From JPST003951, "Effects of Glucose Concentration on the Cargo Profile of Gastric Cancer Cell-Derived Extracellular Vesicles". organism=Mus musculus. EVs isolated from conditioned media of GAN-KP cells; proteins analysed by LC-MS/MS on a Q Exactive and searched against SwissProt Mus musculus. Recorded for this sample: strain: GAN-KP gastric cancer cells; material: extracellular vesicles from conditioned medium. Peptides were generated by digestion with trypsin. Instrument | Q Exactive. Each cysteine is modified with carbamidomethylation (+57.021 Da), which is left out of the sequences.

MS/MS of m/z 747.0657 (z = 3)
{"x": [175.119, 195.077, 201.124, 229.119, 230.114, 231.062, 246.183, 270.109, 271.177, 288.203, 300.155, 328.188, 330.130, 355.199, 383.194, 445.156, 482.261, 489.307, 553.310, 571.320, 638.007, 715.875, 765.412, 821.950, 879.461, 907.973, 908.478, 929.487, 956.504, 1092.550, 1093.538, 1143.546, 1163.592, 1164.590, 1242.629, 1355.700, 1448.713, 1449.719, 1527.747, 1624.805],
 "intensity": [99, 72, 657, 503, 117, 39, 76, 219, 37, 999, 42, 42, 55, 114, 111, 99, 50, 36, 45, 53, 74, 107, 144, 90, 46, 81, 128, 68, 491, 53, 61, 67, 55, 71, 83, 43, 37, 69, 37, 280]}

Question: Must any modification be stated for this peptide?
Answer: The answer is no.

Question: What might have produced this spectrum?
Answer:
1. DLVPGDIVSLSMGDRIPADIR (almost certain, 99%)

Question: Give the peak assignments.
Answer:
y2+	288.203
a2+	201.124
b2+	229.119
y18++	956.504
internal PGD	270.109
y14++	765.412
y17++ M+1	908.478
internal PGDI	383.194
y13++	715.875
y1+	175.119
y15++	821.950
y17++	907.973
y18+++	638.007
y5+	571.320
b5+	482.261
y16++	879.461
y5-H2O+	553.310
internal ADI	300.155
b3+	328.188
y2-NH3+	271.177